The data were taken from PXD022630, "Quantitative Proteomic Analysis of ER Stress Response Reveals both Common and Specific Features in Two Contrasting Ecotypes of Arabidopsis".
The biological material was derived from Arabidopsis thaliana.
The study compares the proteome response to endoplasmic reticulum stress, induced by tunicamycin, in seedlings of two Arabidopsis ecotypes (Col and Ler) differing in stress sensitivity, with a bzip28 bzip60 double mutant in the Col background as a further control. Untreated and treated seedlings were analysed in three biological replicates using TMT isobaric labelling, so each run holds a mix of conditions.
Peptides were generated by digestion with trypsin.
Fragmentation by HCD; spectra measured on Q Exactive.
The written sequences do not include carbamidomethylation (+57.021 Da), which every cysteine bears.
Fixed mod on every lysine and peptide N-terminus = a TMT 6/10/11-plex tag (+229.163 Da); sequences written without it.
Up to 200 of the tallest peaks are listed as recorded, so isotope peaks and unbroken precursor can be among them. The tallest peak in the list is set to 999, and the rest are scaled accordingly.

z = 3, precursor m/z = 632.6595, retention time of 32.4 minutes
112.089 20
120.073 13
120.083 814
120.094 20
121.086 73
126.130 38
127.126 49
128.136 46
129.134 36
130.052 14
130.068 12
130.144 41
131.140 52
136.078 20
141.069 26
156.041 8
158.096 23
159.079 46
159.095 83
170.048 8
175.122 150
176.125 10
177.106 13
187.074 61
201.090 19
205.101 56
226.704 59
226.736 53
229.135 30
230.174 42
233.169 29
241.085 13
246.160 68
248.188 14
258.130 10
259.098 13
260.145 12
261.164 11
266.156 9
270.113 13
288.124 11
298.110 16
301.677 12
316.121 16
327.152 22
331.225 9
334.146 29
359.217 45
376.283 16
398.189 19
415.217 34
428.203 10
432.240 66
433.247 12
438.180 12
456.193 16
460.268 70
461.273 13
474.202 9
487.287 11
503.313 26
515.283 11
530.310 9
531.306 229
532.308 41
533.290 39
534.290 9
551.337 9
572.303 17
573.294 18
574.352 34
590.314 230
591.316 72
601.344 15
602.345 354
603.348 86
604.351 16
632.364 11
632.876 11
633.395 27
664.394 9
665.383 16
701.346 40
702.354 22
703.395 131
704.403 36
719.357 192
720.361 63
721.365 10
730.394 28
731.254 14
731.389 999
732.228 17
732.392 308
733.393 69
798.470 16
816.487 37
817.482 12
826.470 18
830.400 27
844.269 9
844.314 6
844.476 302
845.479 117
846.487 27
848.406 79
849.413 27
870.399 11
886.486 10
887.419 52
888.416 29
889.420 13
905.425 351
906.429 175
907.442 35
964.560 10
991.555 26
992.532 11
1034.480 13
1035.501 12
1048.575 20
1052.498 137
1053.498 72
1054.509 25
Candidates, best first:
* ETAAELFGEEGTWAR [secure, 99%]
Modified residues: only the fixed ones; Formula: C81[13C]4H127N20[15N]O28; Monoisotopic mass: 1894.9264 Da; Error: +16.0 ppm; Explained intensity: 92%; Backbone bonds with an ion: 14 of 14; Order not shown by the fragments: none
Peak labels:
mz,ion
175.122,y1 +R
246.160,y2 +A
432.240,y3 +W
533.290,y4 +T
590.314,y5 +G
719.357,y6 +E
848.406,y7 +E
905.425,y8 +G
1052.498,y9 +F
359.217,b1 +E
460.268,b2 +T
531.306,b3 +A
602.345,b4 +A
731.389,b5 +E
844.476,b6 +L
991.555,b7 +F
1048.575,b8 +G
158.096,y1-NH3
229.135,y2-NH3
415.217,y3-NH3
515.283,y4-H2O
572.303,y5-H2O
701.346,y6-H2O
830.400,y7-H2O
887.419,y8-H2O
1034.480,y9-H2O
826.470,b6-H2O
331.225,a1
503.313,a3
574.352,a4
703.395,a5
816.487,a6
141.069,int(GT-H2O)
159.079,int(GT)
177.106,int(FG-CO)
187.074,int(GE)
201.090,int(AE)
205.101,int(FG)
233.169,int(LF-CO)
241.085,int(EE-H2O)
258.130,int(WA)
259.098,int(EE)
261.164,int(LF)
270.113,int(EGT-H2O)
288.124,int(EGT)
298.110,int(GEE-H2O)
316.121,int(GEE)
334.146,int(FGE)
474.202,int(EGTW)
112.089,immonium R-NH3
120.083,immonium F
159.095,immonium W
230.174,cleaved tag
126.130,reporter ion
127.126,reporter ion
128.136,reporter ion
129.134,reporter ion
130.144,reporter ion
131.140,reporter ion
121.086,immonium F M+1
176.125,y1 M+1
433.247,y3 M+1
461.273,b2 M+1
532.308,b3 M+1
534.290,y4 M+1
591.316,y5 M+1
603.348,b4 M+1
604.351,b4 M+2
702.354,y6-H2O M+1
704.403,a5 M+1
720.361,y6 M+1
721.365,y6 M+2
732.392,b5 M+1
733.393,b5 M+2
817.482,a6 M+1
845.479,b6 M+1
846.487,b6 M+2
849.413,y7 M+1
888.416,y8-H2O M+1
889.420,y8-H2O M+2
906.429,y8 M+1
907.442,y8 M+2
1035.501,y9-H2O M+1
1053.498,y9 M+1
1054.509,y9 M+2